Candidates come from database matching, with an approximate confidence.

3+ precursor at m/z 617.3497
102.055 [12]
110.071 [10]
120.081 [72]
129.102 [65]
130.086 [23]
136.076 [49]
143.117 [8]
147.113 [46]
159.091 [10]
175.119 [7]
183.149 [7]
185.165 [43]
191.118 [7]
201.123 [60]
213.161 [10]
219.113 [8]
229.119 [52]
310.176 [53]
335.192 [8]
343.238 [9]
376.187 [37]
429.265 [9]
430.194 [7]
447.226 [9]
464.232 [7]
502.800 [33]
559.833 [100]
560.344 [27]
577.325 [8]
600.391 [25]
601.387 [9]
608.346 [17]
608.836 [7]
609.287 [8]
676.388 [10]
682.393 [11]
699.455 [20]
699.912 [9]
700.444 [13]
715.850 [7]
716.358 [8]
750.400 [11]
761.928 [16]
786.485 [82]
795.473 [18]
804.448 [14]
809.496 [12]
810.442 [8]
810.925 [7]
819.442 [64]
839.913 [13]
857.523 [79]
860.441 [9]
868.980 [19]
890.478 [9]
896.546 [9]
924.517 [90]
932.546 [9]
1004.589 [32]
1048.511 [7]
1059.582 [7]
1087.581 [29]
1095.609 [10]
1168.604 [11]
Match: LVDGKELYKQVLETSK
Chance of being right: 0.99
Modified residues: none
Share of listed intensity explained: 33%
Cleavages seen: 11 of 15
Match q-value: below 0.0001
Source protein: Orotidine 5'-phosphate decarboxylase (pyrF, F0RI96)
Stretches of unproven order: G4-L7, T14-S15
Identified fragments:
- y1, 147.113
- y3, 335.192
- y4, 464.232
- y5, 577.325
- y6, 676.388
- y7, 804.448
- y8, 932.546
- y9, 1095.609
- y13(2+), 761.928
- y14(2+), 819.442
- y15(2+), 868.980
- b2, 213.161
- y1-H2O, 129.102
- y1-NH3, 130.086
- y3-H2O(2+), 159.091
- y14-H2O(2+), 810.442
- y14-NH3(2+), 810.925
- b3-H2O, 310.176
- a2, 185.165
- int. DGKE, 430.194
- imm(E), 102.055
- imm(Y), 136.076

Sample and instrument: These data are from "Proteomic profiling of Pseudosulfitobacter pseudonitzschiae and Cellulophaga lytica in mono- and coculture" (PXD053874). Species in the dataset: Cellulophaga lytica and Pseudosulfitobacter pseudonitzschiae. Sample conditions: material: cells from agar colonies; medium: RMAR agar (1.2% agar). The digest was prepared with trypsin. Instrument: Orbitrap Exploris 480, HCD.